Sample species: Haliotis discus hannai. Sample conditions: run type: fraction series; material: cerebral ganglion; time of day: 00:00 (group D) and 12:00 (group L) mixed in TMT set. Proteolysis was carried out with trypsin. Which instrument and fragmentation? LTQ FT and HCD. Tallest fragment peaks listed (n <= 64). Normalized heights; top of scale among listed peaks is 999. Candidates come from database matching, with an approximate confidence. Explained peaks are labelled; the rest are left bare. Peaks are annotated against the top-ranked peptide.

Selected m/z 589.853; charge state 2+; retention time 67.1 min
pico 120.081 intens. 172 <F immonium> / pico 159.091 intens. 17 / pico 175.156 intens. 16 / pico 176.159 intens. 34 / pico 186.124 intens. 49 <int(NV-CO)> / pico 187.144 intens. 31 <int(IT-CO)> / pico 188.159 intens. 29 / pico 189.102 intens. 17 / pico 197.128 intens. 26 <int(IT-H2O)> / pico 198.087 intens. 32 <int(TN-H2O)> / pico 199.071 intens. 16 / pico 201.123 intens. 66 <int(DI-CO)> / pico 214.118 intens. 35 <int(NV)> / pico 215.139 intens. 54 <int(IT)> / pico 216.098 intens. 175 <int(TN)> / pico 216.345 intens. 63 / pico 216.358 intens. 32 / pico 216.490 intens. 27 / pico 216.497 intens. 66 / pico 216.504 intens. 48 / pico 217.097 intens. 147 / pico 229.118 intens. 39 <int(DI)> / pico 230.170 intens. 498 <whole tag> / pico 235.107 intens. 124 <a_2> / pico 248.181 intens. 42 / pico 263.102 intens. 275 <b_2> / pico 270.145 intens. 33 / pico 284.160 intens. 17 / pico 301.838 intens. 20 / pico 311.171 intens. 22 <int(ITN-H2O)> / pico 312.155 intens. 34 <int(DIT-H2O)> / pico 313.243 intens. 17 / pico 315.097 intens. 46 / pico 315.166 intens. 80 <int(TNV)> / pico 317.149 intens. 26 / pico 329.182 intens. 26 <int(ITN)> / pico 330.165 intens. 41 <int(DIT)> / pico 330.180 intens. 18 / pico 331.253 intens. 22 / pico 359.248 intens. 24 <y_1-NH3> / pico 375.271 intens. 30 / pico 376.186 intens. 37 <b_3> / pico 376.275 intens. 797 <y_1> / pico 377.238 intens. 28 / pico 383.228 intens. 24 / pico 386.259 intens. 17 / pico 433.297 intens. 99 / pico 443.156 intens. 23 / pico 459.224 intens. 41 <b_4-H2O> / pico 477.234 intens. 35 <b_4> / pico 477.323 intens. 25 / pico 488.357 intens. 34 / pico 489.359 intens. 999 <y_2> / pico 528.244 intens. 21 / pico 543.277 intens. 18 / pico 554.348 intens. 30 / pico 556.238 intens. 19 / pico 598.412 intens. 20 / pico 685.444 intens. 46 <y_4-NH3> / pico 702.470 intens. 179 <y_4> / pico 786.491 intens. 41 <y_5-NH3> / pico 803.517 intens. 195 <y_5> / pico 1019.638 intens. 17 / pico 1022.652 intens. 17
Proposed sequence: FDITNVLK[TMT6plex]
Est. probability: 0.95
Modifications: a TMT 6/10/11-plex tag on K8; Chemical formula: C52[13C]4H92N11[15N]O15; Monoisotopic mass: 1177.6910 Da; Intensity explained: 78%; Cleavages seen: 5 of 7; Source protein: Hemocyanin type 2 (A0A7R6MNQ8); Location: 2414-2421; Neutral mass: 1177.691 Da